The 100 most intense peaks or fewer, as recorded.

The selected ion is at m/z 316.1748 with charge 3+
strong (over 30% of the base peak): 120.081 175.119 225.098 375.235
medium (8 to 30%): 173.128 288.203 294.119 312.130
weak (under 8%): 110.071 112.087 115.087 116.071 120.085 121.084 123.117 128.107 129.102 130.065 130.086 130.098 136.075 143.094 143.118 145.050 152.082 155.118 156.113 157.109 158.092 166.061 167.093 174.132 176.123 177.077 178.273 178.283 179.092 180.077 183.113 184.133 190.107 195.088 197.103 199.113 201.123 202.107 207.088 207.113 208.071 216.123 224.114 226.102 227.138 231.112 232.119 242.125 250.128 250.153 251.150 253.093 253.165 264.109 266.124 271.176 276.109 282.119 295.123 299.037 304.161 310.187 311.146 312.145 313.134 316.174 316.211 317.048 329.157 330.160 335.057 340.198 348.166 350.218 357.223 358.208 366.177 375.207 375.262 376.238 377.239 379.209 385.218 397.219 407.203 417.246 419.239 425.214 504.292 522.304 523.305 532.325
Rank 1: SHSIFSIR, near certain
Modifications: none; Precursor mass error: -0.7 ppm; Share of listed intensity explained: 76%; Bond coverage: 6 of 7; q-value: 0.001; Protein's organism: Mus musculus; Order not fixed by the main ion series: S1-H2
Marked peaks: 120.081 = imm F, 225.098 = b2, 375.235 = y3, 175.119 = y1, 173.128 = internal SI-CO, 294.119 = b3-H2O, 312.130 = b3, 288.203 = y2, 121.084 = imm F M+1, 158.092 = y1-NH3, 110.071 = imm H, 201.123 = internal SI, 407.203 = b4-H2O, 376.238 = y3 M+1, 197.103 = a2, 207.088 = b2-H2O, 226.102 = b2 M+1, 295.123 = b3-H2O M+1, 271.176 = y2-NH3, 522.304 = y4, 504.292 = y4-H2O, 313.134 = b3 M+1, 176.123 = y1 M+1, 358.208 = y3-NH3, 112.087 = imm R-NH3, 174.132 = internal SI-CO M+1, 183.113 = internal SI-H2O, 425.214 = b4, 316.174 = precursor+++, 397.219 = a4, 523.305 = y4 M+1, 357.223 = y3-H2O, 157.109 = y1-H2O, 377.239 = y3 M+2

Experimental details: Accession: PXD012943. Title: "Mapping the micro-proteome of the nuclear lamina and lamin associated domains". Taxon: Mus musculus. Protein digestion was performed with trypsin. The instrument was LTQ Orbitrap, and the fragmentation method was HCD.